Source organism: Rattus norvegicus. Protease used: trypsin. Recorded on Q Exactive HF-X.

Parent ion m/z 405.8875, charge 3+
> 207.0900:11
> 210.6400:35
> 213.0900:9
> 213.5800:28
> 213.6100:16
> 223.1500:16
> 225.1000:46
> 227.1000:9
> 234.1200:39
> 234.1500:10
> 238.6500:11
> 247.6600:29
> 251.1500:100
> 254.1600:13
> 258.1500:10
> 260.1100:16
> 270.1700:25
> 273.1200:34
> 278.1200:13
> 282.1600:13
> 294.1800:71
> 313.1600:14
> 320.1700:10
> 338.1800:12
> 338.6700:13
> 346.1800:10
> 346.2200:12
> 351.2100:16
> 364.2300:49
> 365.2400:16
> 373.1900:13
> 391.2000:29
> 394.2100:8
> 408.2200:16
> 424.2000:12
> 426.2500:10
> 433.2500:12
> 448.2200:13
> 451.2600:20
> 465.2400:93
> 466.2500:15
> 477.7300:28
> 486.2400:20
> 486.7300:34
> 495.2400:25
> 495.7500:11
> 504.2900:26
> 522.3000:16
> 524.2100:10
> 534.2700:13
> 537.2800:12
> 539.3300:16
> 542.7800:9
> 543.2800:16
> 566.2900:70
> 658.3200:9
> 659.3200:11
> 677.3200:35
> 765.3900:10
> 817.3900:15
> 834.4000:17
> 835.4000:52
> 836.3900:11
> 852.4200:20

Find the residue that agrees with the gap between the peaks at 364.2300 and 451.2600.
Spacing 87.0300 -> serine (S), residue mass 87.0320.

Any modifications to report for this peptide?
None to report.

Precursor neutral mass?
Using (m/z − 1.00728) × 3, the mass is 1214.641 Da.

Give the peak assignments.
int. IH at 251.1500; y4 at 465.2400; y2 at 294.1800; y5 at 566.2900; y8-NH3 at 835.4000; b3 at 364.2300; y6-NH3 at 677.3200; y9-NH3²⁺ at 486.7300; int. TGN at 273.1200; y3-NH3 at 391.2000; b5-H2O at 504.2900; y9²⁺ at 495.2400; b4 at 451.2600; y8 at 852.4200; y9-H2O²⁺ at 486.2400; y8-H2O at 834.4000; y10-NH3²⁺ at 543.2800; b5 at 522.3000; y3 at 408.2200; y4-NH3 at 448.2200; y6-H2O²⁺ at 338.6700; b4-H2O at 433.2500; b3-H2O at 346.2200; int. IHS at 338.1800; int. IHS-H2O at 320.1700; y7 at 765.3900; y10-H2O²⁺ at 542.7800

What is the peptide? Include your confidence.
IIHSAQTGNFK
How sure: 0.99

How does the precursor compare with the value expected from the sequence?
The computed m/z is 405.8875; the error is therefore -0.1 ppm.

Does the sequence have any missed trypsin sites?
No, none.

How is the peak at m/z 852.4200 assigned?
The peak at m/z 852.4200 is y8: the last 8 residues (SAQTGNFK), charge 1+.